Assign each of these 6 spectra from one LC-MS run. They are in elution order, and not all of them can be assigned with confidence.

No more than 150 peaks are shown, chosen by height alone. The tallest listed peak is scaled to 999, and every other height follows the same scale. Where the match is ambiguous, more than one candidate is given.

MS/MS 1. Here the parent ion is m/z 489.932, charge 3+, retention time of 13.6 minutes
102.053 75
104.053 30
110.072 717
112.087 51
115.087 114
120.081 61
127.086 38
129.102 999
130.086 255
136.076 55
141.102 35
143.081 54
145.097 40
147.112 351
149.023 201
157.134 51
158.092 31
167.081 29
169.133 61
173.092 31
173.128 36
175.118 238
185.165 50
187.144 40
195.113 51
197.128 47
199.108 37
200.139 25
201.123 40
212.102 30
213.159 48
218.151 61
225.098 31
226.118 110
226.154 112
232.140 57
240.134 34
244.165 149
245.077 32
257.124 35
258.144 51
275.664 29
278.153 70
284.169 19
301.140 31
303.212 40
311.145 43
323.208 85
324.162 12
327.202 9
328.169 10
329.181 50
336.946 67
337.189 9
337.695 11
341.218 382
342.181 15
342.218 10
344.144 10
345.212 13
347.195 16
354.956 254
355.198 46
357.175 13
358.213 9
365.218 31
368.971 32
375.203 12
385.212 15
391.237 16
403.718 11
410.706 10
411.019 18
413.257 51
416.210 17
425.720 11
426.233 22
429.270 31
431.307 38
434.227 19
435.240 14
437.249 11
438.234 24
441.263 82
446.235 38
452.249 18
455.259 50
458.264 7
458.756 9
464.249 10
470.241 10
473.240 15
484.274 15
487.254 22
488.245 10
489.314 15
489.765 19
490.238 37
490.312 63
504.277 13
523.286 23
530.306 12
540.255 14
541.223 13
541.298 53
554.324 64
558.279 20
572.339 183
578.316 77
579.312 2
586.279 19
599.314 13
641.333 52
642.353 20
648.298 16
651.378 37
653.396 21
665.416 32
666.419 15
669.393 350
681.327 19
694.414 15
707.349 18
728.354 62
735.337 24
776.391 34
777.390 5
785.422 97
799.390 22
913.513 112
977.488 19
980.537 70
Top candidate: AANKVDEAPPKEAK
Conf.: near certain, 99%
Theoretical neutral mass: 1466.7729 Da; Cleavages seen: 9 of 13
Fragment annotation: 129.102 -> y1-18; 147.112 -> y1; 669.393 -> y6; 130.086 -> y1-17; 572.339 -> y5; 115.087 -> a2; 323.208 -> int(PPK); 102.053 -> imm. E; 554.324 -> y5-18; 728.354 -> b7; 218.151 -> y2; 143.081 -> b2; 329.181 -> y3-18; 355.198 -> int(PKE); 201.123 -> y2-17; 651.378 -> y6-18; 257.124 -> b3; 200.139 -> y2-18; 523.286 -> int(PPKEA); 426.233 -> y8-18^2; 799.390 -> b8; 452.249 -> int(PPKE); 347.195 -> y3; 435.240 -> y8^2; 599.314 -> b6; 488.245 -> b10-18^2; 344.144 -> int(VDE); 458.264 -> y4-17

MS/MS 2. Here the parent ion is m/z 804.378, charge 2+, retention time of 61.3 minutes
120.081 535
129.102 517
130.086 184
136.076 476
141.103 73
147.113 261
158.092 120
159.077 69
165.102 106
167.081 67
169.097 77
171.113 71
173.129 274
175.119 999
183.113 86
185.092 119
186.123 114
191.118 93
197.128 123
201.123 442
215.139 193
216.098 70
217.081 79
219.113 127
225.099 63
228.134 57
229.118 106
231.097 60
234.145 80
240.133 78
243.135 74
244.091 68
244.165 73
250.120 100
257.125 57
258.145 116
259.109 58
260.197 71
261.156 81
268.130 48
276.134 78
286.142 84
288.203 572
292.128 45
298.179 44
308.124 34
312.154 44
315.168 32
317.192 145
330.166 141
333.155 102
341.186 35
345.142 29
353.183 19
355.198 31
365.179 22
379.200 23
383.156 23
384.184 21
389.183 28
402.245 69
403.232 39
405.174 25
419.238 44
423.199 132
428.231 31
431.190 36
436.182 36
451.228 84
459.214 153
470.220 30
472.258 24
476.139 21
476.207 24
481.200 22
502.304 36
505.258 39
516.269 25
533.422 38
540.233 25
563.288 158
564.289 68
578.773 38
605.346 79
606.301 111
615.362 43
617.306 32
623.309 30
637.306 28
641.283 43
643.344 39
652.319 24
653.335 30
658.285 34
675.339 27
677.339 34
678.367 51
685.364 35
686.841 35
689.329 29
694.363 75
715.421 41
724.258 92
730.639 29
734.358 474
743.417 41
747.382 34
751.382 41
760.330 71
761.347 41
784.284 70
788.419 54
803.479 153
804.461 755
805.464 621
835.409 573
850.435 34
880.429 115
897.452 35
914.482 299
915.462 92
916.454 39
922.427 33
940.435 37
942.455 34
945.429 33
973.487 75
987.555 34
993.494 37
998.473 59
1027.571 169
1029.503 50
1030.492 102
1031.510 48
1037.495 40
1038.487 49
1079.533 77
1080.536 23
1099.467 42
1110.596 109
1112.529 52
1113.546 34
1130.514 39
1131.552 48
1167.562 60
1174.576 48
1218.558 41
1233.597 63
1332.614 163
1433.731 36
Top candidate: FQNSTGSSSFYVQR
Conf.: near certain, 99%
Theoretical neutral mass: 1606.7376 Da; Cleavages seen: 4 of 13
Fragment annotation: 175.119 -> y1; 120.081 -> imm. F; 136.076 -> imm. Y; 1332.614 -> y12; 158.092 -> y1-17; 1030.492 -> y9; 276.134 -> b2; 402.245 -> y3; 259.109 -> b2-17; 431.190 -> int(QNST)

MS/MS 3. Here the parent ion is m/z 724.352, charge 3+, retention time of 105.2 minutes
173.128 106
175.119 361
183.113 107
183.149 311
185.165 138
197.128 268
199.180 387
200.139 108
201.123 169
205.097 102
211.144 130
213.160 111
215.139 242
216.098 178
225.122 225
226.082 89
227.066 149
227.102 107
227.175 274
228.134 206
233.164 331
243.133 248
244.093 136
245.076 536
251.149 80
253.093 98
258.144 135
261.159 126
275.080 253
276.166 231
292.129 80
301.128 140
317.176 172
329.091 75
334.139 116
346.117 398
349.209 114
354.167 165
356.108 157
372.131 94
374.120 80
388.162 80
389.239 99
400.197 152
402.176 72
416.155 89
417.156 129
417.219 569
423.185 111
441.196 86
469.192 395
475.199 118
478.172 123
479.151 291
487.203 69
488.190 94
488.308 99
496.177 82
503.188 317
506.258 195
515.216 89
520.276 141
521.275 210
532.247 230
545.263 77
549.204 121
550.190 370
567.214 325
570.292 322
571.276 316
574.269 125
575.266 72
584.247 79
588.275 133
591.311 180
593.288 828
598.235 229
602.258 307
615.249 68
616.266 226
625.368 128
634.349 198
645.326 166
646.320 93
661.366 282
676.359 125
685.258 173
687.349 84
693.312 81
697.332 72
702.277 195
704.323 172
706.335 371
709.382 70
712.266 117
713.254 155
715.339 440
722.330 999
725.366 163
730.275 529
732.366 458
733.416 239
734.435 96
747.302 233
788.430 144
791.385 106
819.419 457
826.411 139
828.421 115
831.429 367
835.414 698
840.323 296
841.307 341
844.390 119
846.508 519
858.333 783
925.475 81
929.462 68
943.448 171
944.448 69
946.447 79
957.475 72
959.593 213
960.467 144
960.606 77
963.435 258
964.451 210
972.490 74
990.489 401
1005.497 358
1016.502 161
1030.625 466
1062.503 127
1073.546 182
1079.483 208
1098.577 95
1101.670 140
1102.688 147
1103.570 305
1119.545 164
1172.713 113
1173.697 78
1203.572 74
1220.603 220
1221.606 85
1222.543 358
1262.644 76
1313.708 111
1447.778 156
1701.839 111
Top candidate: QDHDAYQPLLSDYHVLEK
Conf.: very likely, 90%
Theoretical neutral mass: 2170.0331 Da; Cleavages seen: 11 of 17; From protein: LTD domain-containing protein (A0A5K4FFR4); Position in protein: 176-193
Fragment annotation: 858.333 -> b7; 730.275 -> b6; 990.489 -> y8; 469.192 -> b8-18^2; 550.190 -> b5-17; 841.307 -> b7-17; 567.214 -> b5; 503.188 -> int(SDYH); 1103.570 -> y9; 840.323 -> b7-18; 479.151 -> b4-17; 216.098 -> a2; 713.254 -> b6-17; 400.197 -> int(YHV); 227.066 -> b2-17; 788.430 -> y6; 244.093 -> b2; 258.144 -> y2-18; 625.368 -> y5; 478.172 -> b4-18; 549.204 -> b5-18; 712.266 -> b6-18; 1313.708 -> y11; 389.239 -> y3; 488.308 -> y4; 226.082 -> b2-18; 416.155 -> int(DYH); 496.177 -> b4
Probable second peptide in the scan: KKLEQDINELEVSLDGANR, charge 3, m/z 724.38; its peaks: 175.119 -> y1; 417.219 -> y4; 532.247 -> y5; 645.326 -> y6; 732.366 -> y7; 831.429 -> y8; 960.467 -> y9; 1098.577 -> b9

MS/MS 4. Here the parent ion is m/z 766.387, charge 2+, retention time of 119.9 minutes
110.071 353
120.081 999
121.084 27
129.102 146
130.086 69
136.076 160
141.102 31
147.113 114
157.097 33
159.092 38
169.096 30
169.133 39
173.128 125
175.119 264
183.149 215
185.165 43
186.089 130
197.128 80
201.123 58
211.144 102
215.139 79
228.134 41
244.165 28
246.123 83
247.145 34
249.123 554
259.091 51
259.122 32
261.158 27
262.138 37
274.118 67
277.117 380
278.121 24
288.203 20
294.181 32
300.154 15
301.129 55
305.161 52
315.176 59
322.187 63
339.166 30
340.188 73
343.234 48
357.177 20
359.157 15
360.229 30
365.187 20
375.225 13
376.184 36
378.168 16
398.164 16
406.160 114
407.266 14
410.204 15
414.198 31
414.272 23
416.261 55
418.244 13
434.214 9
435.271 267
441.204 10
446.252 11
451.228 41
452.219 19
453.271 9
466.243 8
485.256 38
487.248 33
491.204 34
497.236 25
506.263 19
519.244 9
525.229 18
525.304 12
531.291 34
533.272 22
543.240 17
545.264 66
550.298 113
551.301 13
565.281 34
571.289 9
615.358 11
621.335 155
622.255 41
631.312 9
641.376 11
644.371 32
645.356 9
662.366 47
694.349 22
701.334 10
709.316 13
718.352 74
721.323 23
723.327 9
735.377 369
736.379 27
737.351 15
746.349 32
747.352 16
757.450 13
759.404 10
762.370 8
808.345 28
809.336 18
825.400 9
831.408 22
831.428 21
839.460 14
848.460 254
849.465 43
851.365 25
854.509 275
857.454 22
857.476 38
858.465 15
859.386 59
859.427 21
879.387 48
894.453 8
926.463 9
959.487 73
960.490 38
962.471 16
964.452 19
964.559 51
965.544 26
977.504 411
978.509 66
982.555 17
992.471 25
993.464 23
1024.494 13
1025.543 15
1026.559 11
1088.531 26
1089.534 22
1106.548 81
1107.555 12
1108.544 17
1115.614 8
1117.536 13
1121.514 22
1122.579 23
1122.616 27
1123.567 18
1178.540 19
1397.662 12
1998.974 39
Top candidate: TVPIELASVMDNDK
Conf.: very likely, 90%
Theoretical neutral mass: 1530.7600 Da; Cleavages seen: 11 of 13; From protein: CAAX prenyl protease (G4VC95); Position in protein: 48-61
Fragment annotation: 129.102 -> y1-18; 173.128 -> a2; 147.113 -> y1; 130.086 -> y1-17; 201.123 -> b2; 879.387 -> y8; 622.255 -> y5; 262.138 -> y2; 376.184 -> y3; 491.204 -> y4; 808.345 -> y7; 992.471 -> y9; 721.323 -> y6; 1121.514 -> y10; 359.157 -> y3-17

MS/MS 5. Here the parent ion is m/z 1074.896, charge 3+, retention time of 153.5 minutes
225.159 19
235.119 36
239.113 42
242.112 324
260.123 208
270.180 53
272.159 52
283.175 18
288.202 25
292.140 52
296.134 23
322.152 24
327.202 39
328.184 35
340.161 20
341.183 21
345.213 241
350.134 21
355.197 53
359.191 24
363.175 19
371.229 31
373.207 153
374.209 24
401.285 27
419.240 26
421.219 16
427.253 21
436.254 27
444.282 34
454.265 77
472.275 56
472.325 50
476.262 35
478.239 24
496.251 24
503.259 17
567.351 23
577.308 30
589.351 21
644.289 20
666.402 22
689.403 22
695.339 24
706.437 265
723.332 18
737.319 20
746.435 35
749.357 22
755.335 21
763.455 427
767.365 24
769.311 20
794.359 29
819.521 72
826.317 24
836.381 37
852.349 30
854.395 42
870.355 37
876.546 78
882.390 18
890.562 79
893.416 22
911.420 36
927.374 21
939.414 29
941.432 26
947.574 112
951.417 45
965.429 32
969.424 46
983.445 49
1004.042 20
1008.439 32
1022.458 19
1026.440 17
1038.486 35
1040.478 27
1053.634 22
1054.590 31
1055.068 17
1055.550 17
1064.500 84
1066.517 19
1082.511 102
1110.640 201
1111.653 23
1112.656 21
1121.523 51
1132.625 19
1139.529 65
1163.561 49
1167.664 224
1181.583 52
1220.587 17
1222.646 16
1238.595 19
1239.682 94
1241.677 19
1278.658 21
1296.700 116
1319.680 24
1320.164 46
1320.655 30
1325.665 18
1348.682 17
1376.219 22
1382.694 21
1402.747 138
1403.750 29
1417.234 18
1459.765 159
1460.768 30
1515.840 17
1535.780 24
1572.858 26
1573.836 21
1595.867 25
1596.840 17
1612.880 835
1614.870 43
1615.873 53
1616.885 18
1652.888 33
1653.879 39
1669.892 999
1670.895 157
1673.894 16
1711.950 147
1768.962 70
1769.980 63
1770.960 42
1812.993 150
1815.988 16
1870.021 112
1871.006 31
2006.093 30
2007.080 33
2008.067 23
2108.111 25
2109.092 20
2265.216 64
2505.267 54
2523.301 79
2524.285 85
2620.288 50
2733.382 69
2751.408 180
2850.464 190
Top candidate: TTGLVLDC[+57.0215]GEGATHLVPVFDAYVIPTAIHR
Conf.: toss-up, 60%
Fragment annotation: 242.112 -> b3-18; 345.213 -> a4; 260.123 -> b3; 2850.464 -> y26; 2751.408 -> y25; 373.207 -> b4; 1402.747 -> y12; 2524.285 -> y23 13C; 2523.301 -> y23; 454.265 -> b5-18; 2733.382 -> y25-18; 472.275 -> b5; 2505.267 -> y23-18; 270.180 -> int(GLV); 355.197 -> b4-18; 272.159 -> int(TGL); 2620.288 -> y24-18; 328.184 -> int(VLD); 444.282 -> a5; 371.229 -> int(TGLV); 1403.750 -> y12 13C; 374.209 -> b4 13C; 1319.680 -> y24^2; 567.351 -> b6-18; 1376.219 -> y25^2; 350.134 -> int(DAY); 1417.234 -> y26-17^2

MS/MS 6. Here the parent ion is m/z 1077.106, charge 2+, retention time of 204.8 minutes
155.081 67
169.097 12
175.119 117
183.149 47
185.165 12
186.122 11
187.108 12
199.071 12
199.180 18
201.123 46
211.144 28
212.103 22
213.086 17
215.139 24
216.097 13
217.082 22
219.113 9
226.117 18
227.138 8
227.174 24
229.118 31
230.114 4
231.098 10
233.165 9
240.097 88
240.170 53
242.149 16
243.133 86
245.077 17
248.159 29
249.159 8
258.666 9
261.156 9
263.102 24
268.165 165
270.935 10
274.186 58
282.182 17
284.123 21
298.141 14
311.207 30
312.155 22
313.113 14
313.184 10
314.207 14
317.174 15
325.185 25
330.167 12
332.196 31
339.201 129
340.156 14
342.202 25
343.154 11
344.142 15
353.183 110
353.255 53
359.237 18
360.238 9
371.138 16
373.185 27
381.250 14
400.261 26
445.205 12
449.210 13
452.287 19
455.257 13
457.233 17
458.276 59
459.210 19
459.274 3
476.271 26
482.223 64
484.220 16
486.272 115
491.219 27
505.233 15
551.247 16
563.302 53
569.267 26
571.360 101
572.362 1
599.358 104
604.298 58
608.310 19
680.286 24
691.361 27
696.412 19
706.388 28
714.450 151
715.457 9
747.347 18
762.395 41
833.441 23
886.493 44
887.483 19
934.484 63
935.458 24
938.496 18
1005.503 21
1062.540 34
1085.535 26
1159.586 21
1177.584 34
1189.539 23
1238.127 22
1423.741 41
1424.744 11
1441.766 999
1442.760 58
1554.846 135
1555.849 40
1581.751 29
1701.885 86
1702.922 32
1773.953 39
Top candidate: IPGIAFLPANSSVGDLLEALR
Conf.: near certain, 99%
Theoretical neutral mass: 2152.1892 Da; Cleavages seen: 10 of 20
Fragment annotation: 1441.766 -> y14; 268.165 -> b3; 714.450 -> y6; 1554.846 -> y15; 339.201 -> int(PGIA); 175.119 -> y1; 486.272 -> int(PGIAF); 599.358 -> b6; 571.360 -> a6; 243.133 -> int(LE); 155.081 -> int(PG); 1442.760 -> y14 13C; 353.255 -> a4; 240.170 -> a3; 183.149 -> a2; 201.123 -> int(DL-28); 886.493 -> y8; 1423.741 -> y14-18; 1555.849 -> y15 13C; 332.196 -> int(IAF); 229.118 -> int(DL); 211.144 -> b2; 342.202 -> int(DLL); 227.174 -> int(LL); 215.139 -> int(LE-28); 452.287 -> b5; 359.237 -> y3; 199.180 -> int(LL-28); 282.182 -> int(LPA); 242.149 -> int(GIA); 381.250 -> b4; 169.097 -> int(PA); 187.108 -> int(SV); 1424.744 -> y14-18 13C; 715.457 -> y6 13C; 360.238 -> y3 13C; 219.113 -> int(AF); 572.362 -> a6 13C
Probable second peptide in the scan: QQLESELEEVVDRLEEQDGATAAQSDLTK, charge 3, m/z 1077.86; its peaks: 248.159 -> y2; 476.271 -> y4; 563.302 -> y5; 691.361 -> y6; 762.395 -> y7; 934.484 -> y9; 1062.540 -> y11

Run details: The analysed material came from Schistosoma mansoni. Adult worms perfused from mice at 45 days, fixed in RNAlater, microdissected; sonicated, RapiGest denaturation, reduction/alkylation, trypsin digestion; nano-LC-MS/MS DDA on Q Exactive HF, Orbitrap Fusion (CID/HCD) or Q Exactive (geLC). Experimental condition: material: male head; time: adult, 45 days after mouse infection; sex: male. The digesting enzyme was trypsin.